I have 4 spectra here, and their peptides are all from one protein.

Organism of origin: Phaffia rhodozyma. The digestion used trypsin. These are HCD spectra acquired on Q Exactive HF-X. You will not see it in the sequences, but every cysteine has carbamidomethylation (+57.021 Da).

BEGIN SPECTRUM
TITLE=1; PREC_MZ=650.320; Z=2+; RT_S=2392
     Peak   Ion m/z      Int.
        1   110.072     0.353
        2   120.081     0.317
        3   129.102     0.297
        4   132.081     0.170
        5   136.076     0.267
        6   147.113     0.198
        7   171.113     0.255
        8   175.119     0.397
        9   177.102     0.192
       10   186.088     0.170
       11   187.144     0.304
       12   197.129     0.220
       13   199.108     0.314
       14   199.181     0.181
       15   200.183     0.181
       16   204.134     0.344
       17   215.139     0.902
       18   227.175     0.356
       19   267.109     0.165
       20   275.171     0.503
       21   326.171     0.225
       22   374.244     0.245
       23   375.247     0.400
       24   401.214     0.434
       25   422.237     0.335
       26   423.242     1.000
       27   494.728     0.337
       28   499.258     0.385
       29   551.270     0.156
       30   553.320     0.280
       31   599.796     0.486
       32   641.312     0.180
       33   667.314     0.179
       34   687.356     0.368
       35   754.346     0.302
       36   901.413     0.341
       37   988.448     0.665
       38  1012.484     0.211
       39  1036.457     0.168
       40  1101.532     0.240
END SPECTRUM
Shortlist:
- TPLSFSHEPER (0.99)
Peak labels: 110.072 = immonium H, 120.081 = immonium F, 171.113 = a2, 175.119 = y1, 199.108 = b2, 401.214 = y3, 494.728 = y8(2+), 551.270 = y9(2+), 599.796 = y10(2+), 641.312 = precursor-H2O(2+), 667.314 = y5, 754.346 = y6, 901.413 = y7, 988.448 = y8, 1101.532 = y9

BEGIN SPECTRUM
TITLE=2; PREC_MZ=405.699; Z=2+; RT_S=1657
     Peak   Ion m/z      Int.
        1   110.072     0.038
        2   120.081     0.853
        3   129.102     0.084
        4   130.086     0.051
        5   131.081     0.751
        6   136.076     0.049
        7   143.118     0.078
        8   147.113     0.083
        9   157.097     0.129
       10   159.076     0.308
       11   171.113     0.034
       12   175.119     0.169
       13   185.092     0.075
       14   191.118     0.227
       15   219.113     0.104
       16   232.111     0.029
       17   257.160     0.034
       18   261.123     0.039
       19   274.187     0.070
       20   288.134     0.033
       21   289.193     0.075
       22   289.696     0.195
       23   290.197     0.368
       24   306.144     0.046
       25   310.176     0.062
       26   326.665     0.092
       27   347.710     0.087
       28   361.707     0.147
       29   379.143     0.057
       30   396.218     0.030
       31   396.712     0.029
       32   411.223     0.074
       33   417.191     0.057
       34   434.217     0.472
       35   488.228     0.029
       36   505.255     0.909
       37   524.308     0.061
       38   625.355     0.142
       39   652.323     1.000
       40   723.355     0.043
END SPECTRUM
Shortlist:
- SAFACVR (0.99)
Peak labels: 120.081 = immonium F, 131.081 = a2, 159.076 = b2, 175.119 = y1, 191.118 = internal-AF-CO, 219.113 = internal-AF, 257.160 = y2-NH3, 274.187 = y2, 288.134 = b3-H2O, 306.144 = b3, 326.665 = y5(2+), 379.143 = internal-FAC, 417.191 = y3-NH3, 434.217 = y3, 488.228 = y4-NH3, 505.255 = y4, 652.323 = y5, 723.355 = y6

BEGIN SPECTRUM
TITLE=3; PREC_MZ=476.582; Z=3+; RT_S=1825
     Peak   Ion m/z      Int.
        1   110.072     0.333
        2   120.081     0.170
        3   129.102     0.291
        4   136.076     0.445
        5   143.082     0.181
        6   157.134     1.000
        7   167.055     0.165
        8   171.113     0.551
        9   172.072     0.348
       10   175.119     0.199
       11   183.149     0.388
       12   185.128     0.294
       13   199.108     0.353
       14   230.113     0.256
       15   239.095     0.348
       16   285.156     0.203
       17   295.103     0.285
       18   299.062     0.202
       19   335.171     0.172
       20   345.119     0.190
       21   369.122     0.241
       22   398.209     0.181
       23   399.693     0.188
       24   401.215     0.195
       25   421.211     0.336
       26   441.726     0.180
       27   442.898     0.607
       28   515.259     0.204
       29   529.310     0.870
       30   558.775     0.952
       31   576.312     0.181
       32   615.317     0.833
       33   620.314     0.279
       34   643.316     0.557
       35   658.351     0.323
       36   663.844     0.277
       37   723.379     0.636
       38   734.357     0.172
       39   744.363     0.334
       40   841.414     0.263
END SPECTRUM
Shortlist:
- TPLSFSHEPERK (0.99)
Peak labels: 110.072 = immonium H, 120.081 = immonium F, 129.102 = y1-H2O, 171.113 = a2, 199.108 = b2, 398.209 = y6(2+), 441.726 = y7(2+), 442.898 = y11(3+), 515.259 = y8(2+), 529.310 = y4, 558.775 = y9(2+), 615.317 = y10(2+), 658.351 = y5, 663.844 = y11(2+)

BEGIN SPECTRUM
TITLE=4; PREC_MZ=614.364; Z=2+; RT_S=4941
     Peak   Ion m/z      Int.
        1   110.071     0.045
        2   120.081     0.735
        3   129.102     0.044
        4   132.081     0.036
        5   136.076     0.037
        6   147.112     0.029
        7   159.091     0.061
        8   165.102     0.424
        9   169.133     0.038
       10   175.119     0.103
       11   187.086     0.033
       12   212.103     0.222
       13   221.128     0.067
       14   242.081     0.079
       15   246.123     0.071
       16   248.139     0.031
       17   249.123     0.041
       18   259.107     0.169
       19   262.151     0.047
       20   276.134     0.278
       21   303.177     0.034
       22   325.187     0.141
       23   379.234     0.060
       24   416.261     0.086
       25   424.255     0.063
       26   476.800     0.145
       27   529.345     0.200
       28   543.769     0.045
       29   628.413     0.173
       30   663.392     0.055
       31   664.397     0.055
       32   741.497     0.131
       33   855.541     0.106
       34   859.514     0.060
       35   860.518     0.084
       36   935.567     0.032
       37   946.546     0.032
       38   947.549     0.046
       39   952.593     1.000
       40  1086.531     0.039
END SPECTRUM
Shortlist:
- FQPNLVILQR (0.99)
Peak labels: 120.081 = immonium F, 175.119 = y1, 212.103 = internal-PN, 248.139 = a2, 259.107 = b2-NH3, 276.134 = b2, 303.177 = y2, 325.187 = internal-PNL, 416.261 = y3, 424.255 = internal-PNLV, 476.800 = y8(2+), 529.345 = y4, 628.413 = y5, 741.497 = y6, 855.541 = y7, 935.567 = y8-NH3, 952.593 = y8

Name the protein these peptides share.
C-1-tetrahydrofolate synthase, cytoplasmic (A0A0F7SN47).

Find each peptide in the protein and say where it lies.
FQPNLVILQR (52-61), SAFACVR (421-427), TPLSFSHEPER (892-902), TPLSFSHEPERK (892-903).

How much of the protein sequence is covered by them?
In residues: 29 of 986, or 3%.